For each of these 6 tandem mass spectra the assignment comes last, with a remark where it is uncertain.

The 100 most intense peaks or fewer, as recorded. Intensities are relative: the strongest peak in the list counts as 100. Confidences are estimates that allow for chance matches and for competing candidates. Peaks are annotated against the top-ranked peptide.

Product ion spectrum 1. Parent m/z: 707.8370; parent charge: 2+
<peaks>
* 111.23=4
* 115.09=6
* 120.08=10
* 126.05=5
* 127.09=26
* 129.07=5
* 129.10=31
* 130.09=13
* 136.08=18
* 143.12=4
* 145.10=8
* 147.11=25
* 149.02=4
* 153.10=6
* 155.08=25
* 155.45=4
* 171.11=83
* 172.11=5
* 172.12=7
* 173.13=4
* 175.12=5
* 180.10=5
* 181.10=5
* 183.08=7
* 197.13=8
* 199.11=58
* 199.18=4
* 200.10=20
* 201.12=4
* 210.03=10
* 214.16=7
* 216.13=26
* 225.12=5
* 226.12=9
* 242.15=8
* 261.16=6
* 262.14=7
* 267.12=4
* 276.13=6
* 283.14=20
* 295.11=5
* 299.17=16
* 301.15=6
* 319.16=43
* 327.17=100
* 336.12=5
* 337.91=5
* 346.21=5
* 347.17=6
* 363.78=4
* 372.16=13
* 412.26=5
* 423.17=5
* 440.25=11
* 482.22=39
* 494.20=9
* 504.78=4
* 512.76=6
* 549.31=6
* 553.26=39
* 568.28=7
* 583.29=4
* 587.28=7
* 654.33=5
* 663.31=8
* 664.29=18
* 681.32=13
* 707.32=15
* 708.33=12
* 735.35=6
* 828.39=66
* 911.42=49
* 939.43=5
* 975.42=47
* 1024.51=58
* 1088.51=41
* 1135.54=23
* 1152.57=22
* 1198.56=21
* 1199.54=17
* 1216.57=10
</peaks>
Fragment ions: y1 +K (147.11), y2 +D (262.14), y3 +G (319.16), y4 +Y (482.22), y5 +A (553.26), y6 +Q (681.32), y7 +F (828.39), y8 +M[+15.9949] (975.42), y9 +I (1088.51), y10 +Q (1216.57), b2 +[+26.0157]-TA (199.11), b3 +Q (327.17), b4 +I (440.25), b5 +M[+15.9949] (587.28), y1-H2O (129.10), y1-NH3 (130.09), y3-H2O (301.15), y6-H2O (663.31), y6-NH3 (664.29), y8-CH4SO (911.42), y9-CH4SO (1024.51), y10-CH4SO (1152.57), y10-H2O (1198.56), y10-NH3 (1199.54), b2-H2O (181.10), a2 (171.11), a3 (299.17), a4 (412.26), internal AQ-CO (172.11), internal AQ (200.10), internal QI-CO (214.16), internal QI (242.15), internal M[+15.9949]F-CO (267.12), internal FQ (276.13), internal M[+15.9949]F (295.11), internal YGD (336.12), internal FQA (347.17), internal M[+15.9949]FQ (423.17), internal M[+15.9949]FQA (494.20), immonium F (120.08), immonium Y (136.08), a2 isotope (172.12)
What it could be:
1. [+26.0157]-TAQIM[+15.9949]FQAYGDK (fairly confident)

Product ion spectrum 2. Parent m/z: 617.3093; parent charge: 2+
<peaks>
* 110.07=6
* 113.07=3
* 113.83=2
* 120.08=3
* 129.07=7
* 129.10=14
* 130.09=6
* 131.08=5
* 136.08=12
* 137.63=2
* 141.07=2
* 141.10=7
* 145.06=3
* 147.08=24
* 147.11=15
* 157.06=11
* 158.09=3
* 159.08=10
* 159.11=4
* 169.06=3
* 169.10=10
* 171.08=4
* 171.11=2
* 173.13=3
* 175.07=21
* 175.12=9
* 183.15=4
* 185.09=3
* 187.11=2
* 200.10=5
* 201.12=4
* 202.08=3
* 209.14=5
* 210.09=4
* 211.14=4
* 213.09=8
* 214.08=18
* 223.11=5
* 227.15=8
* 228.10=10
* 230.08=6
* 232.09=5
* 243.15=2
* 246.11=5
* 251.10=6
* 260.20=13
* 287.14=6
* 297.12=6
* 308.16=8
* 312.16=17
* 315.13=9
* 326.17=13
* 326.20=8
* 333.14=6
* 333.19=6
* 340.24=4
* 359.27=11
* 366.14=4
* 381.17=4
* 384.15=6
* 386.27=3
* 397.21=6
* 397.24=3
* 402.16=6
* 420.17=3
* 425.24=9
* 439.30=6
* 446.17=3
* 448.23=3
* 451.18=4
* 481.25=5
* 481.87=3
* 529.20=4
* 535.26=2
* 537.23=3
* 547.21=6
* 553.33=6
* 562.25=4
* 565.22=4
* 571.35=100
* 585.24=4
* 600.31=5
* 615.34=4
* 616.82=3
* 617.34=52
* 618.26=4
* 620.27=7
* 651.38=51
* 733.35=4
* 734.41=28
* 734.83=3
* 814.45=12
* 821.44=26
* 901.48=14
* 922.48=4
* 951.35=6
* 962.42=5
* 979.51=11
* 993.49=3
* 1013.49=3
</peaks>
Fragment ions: y1 +K (147.11), y9 (901.48), b2 +AS (159.08), b3 +S (246.11), b4 +S (333.14), b7 +GTA (562.25), y1-H2O (129.10), y1-NH3 (130.09), y2-NH3 (187.11), b2-H2O (141.07), b3-H2O (228.10), b4-H2O (315.13), b12-H2O++ (535.26), a2 (131.08)
What it could be:
1. ASSSGTATNRPGK (doubtful)

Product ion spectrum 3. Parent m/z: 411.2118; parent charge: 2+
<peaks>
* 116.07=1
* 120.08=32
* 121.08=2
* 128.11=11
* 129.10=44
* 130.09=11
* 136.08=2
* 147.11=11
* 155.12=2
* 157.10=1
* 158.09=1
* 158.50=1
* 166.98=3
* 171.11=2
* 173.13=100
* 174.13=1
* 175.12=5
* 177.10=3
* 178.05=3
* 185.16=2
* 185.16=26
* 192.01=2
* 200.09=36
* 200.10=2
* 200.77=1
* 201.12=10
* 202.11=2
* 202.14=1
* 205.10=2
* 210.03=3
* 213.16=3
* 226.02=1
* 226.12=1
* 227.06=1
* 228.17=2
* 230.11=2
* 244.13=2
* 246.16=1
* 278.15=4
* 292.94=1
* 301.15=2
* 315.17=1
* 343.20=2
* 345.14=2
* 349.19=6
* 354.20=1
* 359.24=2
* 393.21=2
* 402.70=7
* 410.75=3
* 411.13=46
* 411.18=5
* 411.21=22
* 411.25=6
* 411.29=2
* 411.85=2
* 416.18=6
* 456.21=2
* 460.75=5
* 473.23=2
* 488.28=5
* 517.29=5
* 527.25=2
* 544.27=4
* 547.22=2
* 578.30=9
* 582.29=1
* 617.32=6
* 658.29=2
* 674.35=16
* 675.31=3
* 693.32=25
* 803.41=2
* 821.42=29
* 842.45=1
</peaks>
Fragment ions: y1 +K (147.11), y2 +M (278.15), y3 +A (349.19), y5 +TQ (578.30), y6 +D (693.32), b2 +KD (244.13), b4 +TQ (473.23), b5 +A (544.27), b6 +M (675.31), y1-H2O (129.10), y1-NH3 (130.09), b2-H2O (226.12), b4-NH3 (456.21), b5-NH3 (527.25), b6-NH3 (658.29), precursor-NH3++ (402.70), precursor++ (411.21), precursor (821.42)
What it could be:
1. KDTQAMK (confident)

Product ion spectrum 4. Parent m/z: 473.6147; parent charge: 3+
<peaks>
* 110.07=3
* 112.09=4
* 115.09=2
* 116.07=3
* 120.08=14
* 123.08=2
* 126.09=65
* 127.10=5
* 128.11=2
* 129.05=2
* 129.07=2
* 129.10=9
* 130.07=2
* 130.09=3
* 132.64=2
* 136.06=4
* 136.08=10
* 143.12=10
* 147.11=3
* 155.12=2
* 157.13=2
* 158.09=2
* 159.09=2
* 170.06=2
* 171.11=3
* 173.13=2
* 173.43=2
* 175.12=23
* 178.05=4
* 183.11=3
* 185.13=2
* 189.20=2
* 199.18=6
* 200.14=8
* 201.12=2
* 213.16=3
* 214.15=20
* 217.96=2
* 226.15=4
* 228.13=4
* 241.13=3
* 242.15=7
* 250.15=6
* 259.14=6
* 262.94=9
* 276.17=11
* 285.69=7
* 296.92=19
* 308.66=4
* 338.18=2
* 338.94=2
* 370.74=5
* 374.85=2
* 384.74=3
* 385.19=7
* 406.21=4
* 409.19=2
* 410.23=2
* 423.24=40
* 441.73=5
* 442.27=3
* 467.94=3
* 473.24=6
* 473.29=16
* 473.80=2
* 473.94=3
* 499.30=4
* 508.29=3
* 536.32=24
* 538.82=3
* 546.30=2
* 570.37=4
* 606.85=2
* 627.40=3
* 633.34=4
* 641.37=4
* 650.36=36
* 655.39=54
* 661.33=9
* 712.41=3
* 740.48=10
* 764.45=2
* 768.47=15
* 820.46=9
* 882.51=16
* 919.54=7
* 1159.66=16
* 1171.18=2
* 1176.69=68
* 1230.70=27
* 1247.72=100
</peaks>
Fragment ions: no assignments
What it could be: not identified

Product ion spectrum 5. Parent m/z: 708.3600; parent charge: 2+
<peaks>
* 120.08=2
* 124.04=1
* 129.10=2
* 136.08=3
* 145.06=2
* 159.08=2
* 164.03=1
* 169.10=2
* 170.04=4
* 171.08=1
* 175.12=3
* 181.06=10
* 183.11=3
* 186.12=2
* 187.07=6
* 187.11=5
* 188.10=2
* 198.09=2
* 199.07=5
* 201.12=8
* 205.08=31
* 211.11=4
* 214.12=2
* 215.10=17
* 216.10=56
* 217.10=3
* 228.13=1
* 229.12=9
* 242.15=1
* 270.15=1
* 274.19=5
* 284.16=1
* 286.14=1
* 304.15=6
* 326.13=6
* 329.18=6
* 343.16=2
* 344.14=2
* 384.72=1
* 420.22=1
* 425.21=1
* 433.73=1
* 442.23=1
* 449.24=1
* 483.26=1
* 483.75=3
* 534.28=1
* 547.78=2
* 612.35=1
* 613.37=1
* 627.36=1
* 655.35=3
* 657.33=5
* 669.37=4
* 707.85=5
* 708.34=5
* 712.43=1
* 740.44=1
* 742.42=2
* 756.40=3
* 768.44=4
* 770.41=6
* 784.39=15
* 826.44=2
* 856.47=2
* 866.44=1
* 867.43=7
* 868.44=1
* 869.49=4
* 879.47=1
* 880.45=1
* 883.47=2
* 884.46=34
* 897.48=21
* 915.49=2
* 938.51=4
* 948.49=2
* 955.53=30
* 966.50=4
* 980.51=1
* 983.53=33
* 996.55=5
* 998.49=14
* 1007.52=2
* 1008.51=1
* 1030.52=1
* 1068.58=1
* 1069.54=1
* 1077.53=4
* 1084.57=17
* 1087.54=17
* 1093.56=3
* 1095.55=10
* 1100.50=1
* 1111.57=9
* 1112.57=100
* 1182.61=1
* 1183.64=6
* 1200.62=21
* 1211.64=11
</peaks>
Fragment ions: y2 +DA (205.08), y3 +V (304.15), y8 (915.49), y9 +D (1030.52), y10 +G (1087.54), y11 +L (1200.62), b2 +SQ (216.10), b3 +L (329.18), b6 +GDR (657.33), b7 +L (770.41), b8 +N (884.46), b9 +V (983.53), b10 +E (1112.57), b11 +V (1211.64), y2-H2O (187.07), y3-H2O (286.14), y8-H2O (897.48), y8-H2O++ (449.24), y11-H2O (1182.61), b2-H2O (198.09), b2-NH3 (199.07), b8-H2O (866.44), b8-NH3 (867.43), b8-H2O++ (433.73), b9-NH3 (966.50), b9-H2O++ (483.26), b9-NH3++ (483.75), b10-NH3 (1095.55), b10-H2O++ (547.78), a2 (188.10), a7 (742.42), a8 (856.47), a9 (955.53), a10 (1084.57), a11 (1183.64), internal NV-CO (186.12), internal VD-CO (187.11), internal VE-CO (201.12), internal VE-H2O (211.11), internal NV (214.12), internal VD (215.10), internal LN (228.13), internal VE (229.12), internal QL (242.15), internal EVD-H2O (326.13), internal NVE (343.16), internal EVD (344.14), b2 isotope (217.10)
What it could be:
1. SQLGDRLNVEVDA (confident)

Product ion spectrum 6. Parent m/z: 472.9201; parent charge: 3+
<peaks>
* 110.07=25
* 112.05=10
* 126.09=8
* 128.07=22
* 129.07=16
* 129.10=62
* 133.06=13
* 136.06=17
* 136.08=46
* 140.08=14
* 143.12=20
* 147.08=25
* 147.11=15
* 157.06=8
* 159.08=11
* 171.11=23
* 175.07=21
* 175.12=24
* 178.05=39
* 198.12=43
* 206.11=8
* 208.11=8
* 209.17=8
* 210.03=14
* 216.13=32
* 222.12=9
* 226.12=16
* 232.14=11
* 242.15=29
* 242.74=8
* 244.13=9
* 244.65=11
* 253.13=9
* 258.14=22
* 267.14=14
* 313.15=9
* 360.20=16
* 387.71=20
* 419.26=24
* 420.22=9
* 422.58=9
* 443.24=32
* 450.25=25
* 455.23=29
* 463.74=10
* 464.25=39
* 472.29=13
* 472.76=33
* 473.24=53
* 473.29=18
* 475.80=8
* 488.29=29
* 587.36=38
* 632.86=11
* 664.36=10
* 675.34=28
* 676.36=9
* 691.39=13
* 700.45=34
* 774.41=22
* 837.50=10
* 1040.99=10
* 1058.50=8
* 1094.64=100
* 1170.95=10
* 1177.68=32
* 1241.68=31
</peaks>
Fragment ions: y1 +R (175.12), y2 +G (232.14), y3 +Q (360.20), y4 +K (488.29), y4++ (244.65), y5 +V (587.36), y6 +L (700.45), y7 +H (837.50), y7++ (419.26), y8++ +L (475.80), y10 +SG (1094.64), y11 +M[+15.9949] (1241.68), b2 +SS (175.07), y11-CH4SO (1177.68), b2-H2O (157.06), a2 (147.08), internal SGL (258.14), immonium H (110.07)
What it could be:
1. SSM[+15.9949]SGLHLVKQGR at M+1 (confident)

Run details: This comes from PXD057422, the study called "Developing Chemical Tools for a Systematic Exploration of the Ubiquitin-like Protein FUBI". This sample is of Homo sapiens origin. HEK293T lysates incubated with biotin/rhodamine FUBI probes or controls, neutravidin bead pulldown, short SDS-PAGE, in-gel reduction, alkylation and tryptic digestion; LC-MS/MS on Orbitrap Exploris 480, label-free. The proteins were cleaved with trypsin. Acquired on Orbitrap Exploris 480. Fragment m/z values are singly charged equivalents where a charge could be assigned, and as recorded otherwise.